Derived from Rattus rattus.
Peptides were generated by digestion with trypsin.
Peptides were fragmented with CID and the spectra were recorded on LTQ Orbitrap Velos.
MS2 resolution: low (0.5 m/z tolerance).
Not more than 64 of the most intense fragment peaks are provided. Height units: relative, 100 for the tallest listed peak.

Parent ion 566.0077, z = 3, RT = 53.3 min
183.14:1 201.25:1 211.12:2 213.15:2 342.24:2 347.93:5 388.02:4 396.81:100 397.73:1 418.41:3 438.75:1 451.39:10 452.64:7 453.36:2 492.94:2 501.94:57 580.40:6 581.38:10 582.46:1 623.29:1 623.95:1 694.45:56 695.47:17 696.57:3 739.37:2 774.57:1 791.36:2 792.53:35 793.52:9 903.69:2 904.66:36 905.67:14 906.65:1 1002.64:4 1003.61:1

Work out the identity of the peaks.
| m/z | ion |
|---|---|
| 451.39 | y1 |
| 580.40 | y2 |
| 695.47 | y3 |
| 792.53 | y4 |
| 1002.64 | y6 |
| 501.94 | y6(2+) |
| 418.41 | b1 |
| 581.38 | b2 |
| 694.45 | b3 |
| 347.93 | b3(2+) |
| 904.66 | b5 |
| 582.46 | b2 isotope |
| 696.57 | y3 isotope |
| 793.52 | y4 isotope |
| 1003.61 | y6 isotope |

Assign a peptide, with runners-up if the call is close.
[+304.2054]-IYIPLPDEK[+304.2054]
Confidence: 99%

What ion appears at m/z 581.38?
The peak at m/z 581.38 is the ion b2, which here means the first 2 residues (IY), charge 1+.

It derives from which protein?
Transitional endoplasmic reticulum ATPase (Vcp, P46462, Rattus norvegicus), residues 643 to 651.

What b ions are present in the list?
b1, b2, b3 and b5.

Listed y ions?
y1, y2, y3, y4 and y6.